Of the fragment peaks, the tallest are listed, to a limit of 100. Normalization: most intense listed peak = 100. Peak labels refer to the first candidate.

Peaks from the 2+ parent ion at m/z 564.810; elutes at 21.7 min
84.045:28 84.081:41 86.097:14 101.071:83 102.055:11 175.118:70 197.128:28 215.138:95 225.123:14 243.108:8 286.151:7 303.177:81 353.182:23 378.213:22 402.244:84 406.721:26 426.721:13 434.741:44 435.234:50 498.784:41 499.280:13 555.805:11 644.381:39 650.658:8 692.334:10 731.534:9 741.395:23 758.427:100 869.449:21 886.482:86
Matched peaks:
m/z 175.118: y1
m/z 303.177: y2
m/z 402.244: y3
m/z 644.381: y4
m/z 758.427: y5
m/z 886.482: y6
m/z 286.151: y2-NH3
m/z 741.395: y5-NH3
m/z 869.449: y6-NH3
m/z 435.234: y6-NH3^2
m/z 225.123: b2-H2O
m/z 353.182: b3-H2O
m/z 102.055: a1
m/z 215.138: a2
m/z 555.805: precursor-H2O^2
m/z 243.108: int(QN)
m/z 84.045: imm E-H2O
m/z 86.097: imm L/I
m/z 101.071: imm Q
ID: ELQNK(gg)VQR
Confidence: firm, 99%
Mods: a diglycine remnant of ubiquitin on K5
Theoretical neutral mass: 1127.6047 Da
Cleavages seen: 6 of 7
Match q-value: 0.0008
Taxon: Mus musculus

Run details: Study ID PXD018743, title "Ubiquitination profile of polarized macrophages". Sample species: Mus musculus. Protease: trypsin. Spectra were recorded on Q Exactive using HCD fragmentation.